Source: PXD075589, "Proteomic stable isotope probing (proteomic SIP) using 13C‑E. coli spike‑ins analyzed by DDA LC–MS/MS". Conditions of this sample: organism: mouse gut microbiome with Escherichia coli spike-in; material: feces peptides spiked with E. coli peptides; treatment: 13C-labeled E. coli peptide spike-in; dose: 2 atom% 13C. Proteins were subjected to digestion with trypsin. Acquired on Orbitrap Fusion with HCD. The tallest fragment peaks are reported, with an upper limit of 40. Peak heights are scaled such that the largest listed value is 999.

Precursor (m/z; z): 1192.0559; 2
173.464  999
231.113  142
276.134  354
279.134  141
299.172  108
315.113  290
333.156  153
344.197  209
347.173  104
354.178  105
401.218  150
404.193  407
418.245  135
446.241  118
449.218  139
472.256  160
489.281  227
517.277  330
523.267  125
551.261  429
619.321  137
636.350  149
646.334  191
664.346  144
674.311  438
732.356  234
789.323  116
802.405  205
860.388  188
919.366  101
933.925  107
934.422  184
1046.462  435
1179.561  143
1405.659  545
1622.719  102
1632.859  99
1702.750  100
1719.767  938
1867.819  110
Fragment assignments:
674.311	y6
802.405	y7
1179.561	y10
1405.659	y12
1622.719	y14
1719.767	y15
860.388	y15++
933.925	y16++
299.172	b4
446.241	b5
517.277	b6
664.346	b7
1702.750	y15-NH3
646.334	b7-H2O
418.245	a5
489.281	a6
636.350	a7
276.134	int(GFA)
315.113	int(PGC(+57.02))
354.178	int(PQQ)
732.356	int(PETFEK)
934.422	y16++ iso1
Proposed peptide: GAIGFAFPGC(+57.02)PETFEKPQQQSS (90%)
Modifications: carbamidomethylation on C10 | Molecular formula: C106H155N27O34S | Calculated mass: 2382.0950 Da | Bond coverage: 9 of 21 | Precursor neutral mass: 2382.097 Da | Stretches of unproven order: G1-G4, G9-C10, P11-E12, T13-E15, P17-S22